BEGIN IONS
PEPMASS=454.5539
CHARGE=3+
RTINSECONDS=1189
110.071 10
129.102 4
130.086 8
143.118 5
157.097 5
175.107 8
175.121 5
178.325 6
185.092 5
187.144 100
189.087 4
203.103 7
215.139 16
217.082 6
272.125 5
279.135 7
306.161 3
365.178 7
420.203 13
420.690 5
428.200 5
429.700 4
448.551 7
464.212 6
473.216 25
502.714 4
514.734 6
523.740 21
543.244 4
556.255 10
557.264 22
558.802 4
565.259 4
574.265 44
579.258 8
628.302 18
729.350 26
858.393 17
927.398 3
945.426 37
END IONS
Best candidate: TLTTSETAHNMR (prob. 0.99)
Modifications: none
Chemical formula: C54H92N18O21S
Monoisotopic mass: 1360.6405 Da
Mass error: -0.5 ppm
Matched intensity: 86%
Specificity: one end was not made by the enzyme
Order not shown by the fragments: T1-L2
Fragment ions:
ion	m/z
imm. H	110.071
int. TT-CO	175.107
y1	175.121
int. TT-H2O	185.092
a2	187.144
int. TS	189.087
int. TT	203.103
b2	215.139
int. SE	217.082
y4++	279.135
y2	306.161
y6++	365.178
y3	420.203
y7-H2O++	420.690
y7++	429.700
precursor-H2O+++	448.551
y8-H2O++	464.212
y8++	473.216
y9-H2O++	514.734
y9++	523.740
y4	557.264
y10-H2O++	565.259
y10++	574.265
y5	628.302
y6	729.350
y7	858.393
y8	945.426

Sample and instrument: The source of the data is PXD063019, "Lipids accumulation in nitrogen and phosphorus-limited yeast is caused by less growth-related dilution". Species listed for the study: Yarrowia lipolytica and Rhodotorula toruloides. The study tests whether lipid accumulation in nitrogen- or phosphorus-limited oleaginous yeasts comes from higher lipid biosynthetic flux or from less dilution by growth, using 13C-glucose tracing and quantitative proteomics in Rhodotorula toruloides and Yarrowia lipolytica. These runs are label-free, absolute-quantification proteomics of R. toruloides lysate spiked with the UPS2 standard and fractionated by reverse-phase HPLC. Experimental condition: strain: IFO0880; material: cells; method: label-free data-dependent acquisition, Orbitrap Fusion Lumos. The proteins had been digested by trypsin. Fragmentation = HCD.